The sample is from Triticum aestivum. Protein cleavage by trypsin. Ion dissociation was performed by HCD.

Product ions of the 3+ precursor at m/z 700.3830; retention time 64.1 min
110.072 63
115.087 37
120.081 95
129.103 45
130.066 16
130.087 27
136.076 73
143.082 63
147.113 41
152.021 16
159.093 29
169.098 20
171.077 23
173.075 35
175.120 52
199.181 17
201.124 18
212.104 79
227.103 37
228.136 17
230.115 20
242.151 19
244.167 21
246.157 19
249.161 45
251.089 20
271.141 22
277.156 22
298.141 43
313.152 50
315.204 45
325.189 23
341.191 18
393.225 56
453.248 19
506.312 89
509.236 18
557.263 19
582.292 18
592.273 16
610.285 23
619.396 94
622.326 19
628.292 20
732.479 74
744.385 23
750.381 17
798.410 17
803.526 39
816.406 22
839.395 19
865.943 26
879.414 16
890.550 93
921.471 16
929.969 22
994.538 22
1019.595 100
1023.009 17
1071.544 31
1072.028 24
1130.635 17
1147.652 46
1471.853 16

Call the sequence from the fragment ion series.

The precursor sits at m/z 700.3830 with charge 3+, so the neutral mass is 2098.127 Da.

Take water plus a proton (19.018) as the start and read the y series from the C-terminus:
y1 175.120: +156.102 = R
y2 246.157: +71.037 = A
y3 393.225: +147.068 = F
y4 506.312: +113.087 = L/I
y5 619.396: +113.084 = L/I
y6 732.479: +113.083 = L/I
y7 803.526: +71.047 = A
y8 890.550: +87.024 = S
y9 1019.595: +129.045 = E
y10 1147.652: +128.057 = Q
From the last y ion up to MH+: 951.48 = a gap, left open

b series | from N-terminus | start H+ (1.007):
b2 143.082: +142.075 = tentatively A + A
b3 230.115: +87.033 = S
b 557.263: +327.148 = a gap, left open
b 628.292: +71.029 = A
b 839.395: +211.103 = perhaps N + P (order unknown)

From b 839.395, y 1147.652 and the neutral mass: 113.09 = L/I

Putting the steps together: [gap 142.075]S[gap 327.148]A[gap 211.103]LQESALLLFAR. This is not a full sequence. Read L as L or I.

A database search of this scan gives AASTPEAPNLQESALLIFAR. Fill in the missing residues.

142.075 Da is AA, whose residues add up to 142.074.
327.148 Da is TPE, whose residues add up to 327.143.
211.103 Da is PN, whose residues add up to 211.096.
The peptide's calculated mass is 2098.106 Da.

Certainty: fairly confident, 90%
Identified fragments:
y9	1019.595
F immonium	120.081
y5	619.396
y8	890.550
y4	506.312
b3-H2O	212.104
y6	732.479
b2	143.082
y3	393.225
y1	175.120
b4-H2O	313.152
y10	1147.652
internal-PEA	298.141
y7	803.526
a2	115.087
internal-PE	227.103
internal-PNL	325.189
b7-H2O	610.285
b3	230.115
internal-AP	169.098
b7	628.292
internal-PEAPNL	622.326
internal-PNLQ	453.248
b9	839.395
internal-LQ	242.151
y2	246.157
b6	557.263
internal-PNLQE	582.292
internal-PEAPN	509.236
y10-NH3	1130.635
internal-NL	228.136